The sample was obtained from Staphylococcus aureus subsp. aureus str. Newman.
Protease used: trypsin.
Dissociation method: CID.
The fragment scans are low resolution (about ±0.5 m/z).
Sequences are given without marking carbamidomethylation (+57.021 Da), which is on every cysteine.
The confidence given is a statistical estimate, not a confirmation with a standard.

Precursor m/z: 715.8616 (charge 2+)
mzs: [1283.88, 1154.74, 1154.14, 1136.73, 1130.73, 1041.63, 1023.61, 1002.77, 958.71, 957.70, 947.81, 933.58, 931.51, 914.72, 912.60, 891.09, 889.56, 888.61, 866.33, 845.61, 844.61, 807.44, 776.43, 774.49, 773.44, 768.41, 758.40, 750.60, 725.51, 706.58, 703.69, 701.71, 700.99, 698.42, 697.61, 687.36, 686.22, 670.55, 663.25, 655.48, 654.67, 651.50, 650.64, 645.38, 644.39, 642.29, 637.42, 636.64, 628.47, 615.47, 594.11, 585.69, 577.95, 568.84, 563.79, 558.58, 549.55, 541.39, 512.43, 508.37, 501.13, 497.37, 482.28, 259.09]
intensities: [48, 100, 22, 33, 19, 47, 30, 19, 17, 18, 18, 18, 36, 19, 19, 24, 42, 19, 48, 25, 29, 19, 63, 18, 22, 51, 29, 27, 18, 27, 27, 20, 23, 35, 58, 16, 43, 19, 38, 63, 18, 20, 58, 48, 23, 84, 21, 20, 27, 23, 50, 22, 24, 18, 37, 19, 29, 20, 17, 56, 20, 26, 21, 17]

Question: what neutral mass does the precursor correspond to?
1429.709 Da. Working: subtract the proton mass 1.00728 from the m/z, then multiply by 2.

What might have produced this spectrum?
EIEQYIK(+8.01)ELEE 0.99

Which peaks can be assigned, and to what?
1154.74 is b9 | 776.43 is b6 | 655.48 is y5 | 768.41 is y6 | 1283.88 is b10 | 645.38 is b5-H2O | 1041.63 is b8 | 663.25 is b5 | 931.51 is y7 | 1136.73 is b9-H2O | 1023.61 is b8-H2O | 758.40 is b6-H2O | 637.42 is y5-H2O | 482.28 is b4-H2O | 912.60 is b7 | 259.09 is y2-H2O

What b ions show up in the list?
b5, b6, b7, b8, b9 and b10.

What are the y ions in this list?
y5, y6 and y7.

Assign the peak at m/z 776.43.
The peak at m/z 776.43 is b6: the first 6 residues (EIEQYI), charge 1+.